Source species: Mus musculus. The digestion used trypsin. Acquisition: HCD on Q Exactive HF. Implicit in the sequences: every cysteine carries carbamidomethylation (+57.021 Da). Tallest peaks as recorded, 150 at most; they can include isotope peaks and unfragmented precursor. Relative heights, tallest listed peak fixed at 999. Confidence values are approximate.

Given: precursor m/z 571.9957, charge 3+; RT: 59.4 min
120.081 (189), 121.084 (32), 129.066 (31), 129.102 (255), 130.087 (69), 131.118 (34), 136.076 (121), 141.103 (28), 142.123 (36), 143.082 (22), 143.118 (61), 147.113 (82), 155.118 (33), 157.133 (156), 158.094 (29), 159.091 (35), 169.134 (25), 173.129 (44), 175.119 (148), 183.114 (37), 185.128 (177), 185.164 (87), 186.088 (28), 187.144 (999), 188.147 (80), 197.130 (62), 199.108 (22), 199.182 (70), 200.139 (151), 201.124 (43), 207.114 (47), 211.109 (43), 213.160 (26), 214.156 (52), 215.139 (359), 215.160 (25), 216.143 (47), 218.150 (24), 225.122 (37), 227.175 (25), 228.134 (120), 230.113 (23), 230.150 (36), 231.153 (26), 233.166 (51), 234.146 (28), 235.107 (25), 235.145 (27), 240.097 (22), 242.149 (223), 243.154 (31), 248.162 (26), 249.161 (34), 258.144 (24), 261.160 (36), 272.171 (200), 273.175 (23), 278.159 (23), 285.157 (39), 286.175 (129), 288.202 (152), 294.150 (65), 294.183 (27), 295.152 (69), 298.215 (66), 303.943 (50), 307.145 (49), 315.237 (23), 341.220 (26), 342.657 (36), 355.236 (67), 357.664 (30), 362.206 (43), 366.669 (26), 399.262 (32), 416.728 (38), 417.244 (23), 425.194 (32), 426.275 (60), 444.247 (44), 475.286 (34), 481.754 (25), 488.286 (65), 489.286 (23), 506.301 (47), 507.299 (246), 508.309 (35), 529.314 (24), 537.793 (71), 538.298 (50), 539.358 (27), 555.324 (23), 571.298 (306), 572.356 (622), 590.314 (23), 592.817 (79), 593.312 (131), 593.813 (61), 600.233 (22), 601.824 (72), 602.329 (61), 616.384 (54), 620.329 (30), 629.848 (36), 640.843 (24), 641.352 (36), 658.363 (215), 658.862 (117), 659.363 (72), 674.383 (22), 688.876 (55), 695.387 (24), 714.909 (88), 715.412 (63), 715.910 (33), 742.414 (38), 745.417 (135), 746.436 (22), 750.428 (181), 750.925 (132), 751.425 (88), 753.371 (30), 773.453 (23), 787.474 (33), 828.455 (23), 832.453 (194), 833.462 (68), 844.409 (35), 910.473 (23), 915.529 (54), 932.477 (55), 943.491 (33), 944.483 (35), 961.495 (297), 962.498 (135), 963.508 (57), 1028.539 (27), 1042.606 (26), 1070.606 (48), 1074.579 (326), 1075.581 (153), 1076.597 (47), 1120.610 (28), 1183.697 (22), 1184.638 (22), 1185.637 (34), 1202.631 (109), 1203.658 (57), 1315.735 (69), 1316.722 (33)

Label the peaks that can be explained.
157.133 is LA-CO internal | 158.094 is y1-NH3 | 175.119 is y1 | 185.128 is LA internal | 187.144 is a2 | 188.147 is a2+i | 197.130 is b2-H2O | 199.182 is IL-CO internal | 200.139 is KA internal | 214.156 is LQ-CO internal | 215.139 is b2 | 216.143 is b2+i | 227.175 is IL internal | 230.150 is EK-CO internal | 242.149 is LQ internal | 243.154 is LQ internal+i | 258.144 is EK internal | 286.175 is b3 | 288.202 is y2 | 298.215 is LAI internal | 355.236 is ILQ internal | 399.262 is b4 | 416.728 is y7(2+) | 417.244 is y3 | 488.286 is y4 | 489.286 is y4+i | 537.793 is y9(2+) | 538.298 is y9(2+)+i | 592.817 is y10-H2O(2+) | 593.312 is y10-NH3(2+) | 593.813 is y10-NH3(2+)+i | 601.824 is y10(2+) | 602.329 is y10(2+)+i | 616.384 is y5 | 658.363 is y11(2+) | 658.862 is y11(2+)+i | 659.363 is y11(2+)+2i | 714.909 is y12(2+) | 715.412 is y12(2+)+i | 715.910 is y12(2+)+2i | 745.417 is y6 | 750.428 is y13(2+) | 750.925 is y13(2+)+i | 751.425 is y13(2+)+2i | 832.453 is y7 | 833.462 is y7+i | 943.491 is y8-H2O | 944.483 is y8-NH3 | 961.495 is y8 | 962.498 is y8+i | 963.508 is y8+2i | 1074.579 is y9 | 1075.581 is y9+i | 1184.638 is y10-H2O | 1202.631 is y10 | 1315.735 is y11

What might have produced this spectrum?
TLAILQIESEKAELR
Confidence: secure

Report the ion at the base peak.
At m/z 187.144: a2, corresponding to the first 2 residues (TL), charge 1+, minus CO.

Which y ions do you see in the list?
y1, y2, y3, y4, y5, y6, y7, y8, y9, y10, y11, y12 and y13.

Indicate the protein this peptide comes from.
NADH dehydrogenase [ubiquinone] 1 beta subcomplex subunit 5, mitochondrial (Ndufb5, Q9CQH3), residues 136 to 150.